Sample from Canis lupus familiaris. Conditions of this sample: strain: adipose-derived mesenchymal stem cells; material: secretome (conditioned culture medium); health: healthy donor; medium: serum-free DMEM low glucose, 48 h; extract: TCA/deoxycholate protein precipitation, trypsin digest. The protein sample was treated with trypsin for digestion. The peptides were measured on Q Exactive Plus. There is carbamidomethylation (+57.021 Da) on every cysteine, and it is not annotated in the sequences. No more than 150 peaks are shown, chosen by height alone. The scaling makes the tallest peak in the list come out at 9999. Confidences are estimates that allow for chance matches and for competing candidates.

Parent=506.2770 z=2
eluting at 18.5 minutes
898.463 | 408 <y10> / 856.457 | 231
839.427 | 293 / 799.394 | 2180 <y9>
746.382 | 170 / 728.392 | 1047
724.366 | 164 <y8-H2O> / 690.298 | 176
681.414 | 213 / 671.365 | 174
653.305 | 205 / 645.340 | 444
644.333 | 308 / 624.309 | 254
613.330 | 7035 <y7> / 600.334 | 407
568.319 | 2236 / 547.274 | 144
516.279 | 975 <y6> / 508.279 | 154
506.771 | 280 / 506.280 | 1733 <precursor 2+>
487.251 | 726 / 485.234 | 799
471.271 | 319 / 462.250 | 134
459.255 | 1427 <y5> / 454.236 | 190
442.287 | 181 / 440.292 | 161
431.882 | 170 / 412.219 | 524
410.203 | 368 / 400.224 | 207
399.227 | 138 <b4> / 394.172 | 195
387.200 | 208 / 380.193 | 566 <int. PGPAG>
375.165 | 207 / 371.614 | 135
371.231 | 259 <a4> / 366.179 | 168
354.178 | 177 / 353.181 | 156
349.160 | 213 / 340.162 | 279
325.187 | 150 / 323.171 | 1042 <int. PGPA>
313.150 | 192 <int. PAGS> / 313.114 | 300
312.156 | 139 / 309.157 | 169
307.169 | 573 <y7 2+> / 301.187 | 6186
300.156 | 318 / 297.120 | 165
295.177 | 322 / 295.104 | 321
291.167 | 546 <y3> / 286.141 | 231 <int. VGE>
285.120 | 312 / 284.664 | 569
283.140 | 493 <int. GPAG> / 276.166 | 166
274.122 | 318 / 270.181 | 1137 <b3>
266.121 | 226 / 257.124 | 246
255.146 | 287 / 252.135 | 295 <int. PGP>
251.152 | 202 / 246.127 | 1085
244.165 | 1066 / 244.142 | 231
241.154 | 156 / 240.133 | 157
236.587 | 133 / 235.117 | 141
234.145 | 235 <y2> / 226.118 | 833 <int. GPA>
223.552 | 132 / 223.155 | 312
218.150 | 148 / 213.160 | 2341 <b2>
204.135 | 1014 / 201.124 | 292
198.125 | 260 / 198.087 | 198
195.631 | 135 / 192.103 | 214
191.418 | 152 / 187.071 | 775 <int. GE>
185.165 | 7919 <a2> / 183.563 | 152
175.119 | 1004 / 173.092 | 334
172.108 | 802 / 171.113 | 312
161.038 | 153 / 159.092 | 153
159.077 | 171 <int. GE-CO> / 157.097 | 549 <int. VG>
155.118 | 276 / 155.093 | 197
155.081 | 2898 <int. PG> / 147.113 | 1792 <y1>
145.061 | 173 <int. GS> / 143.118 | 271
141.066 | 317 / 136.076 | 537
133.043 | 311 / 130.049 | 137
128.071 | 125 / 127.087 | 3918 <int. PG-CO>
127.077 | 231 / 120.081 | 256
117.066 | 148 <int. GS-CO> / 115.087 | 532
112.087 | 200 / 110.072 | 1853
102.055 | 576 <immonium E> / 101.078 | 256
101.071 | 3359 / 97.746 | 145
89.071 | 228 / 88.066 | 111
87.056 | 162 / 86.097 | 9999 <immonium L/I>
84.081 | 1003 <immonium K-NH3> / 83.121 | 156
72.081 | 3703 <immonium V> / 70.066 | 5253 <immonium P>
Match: IVGEPGPAGSK
Confidence in the match: low, 50%
Alternatives: LVGEPGPAGSK - low, 50%
The sequence fits with Ile and with Leu.
Measured neutral mass: 1010.539 Da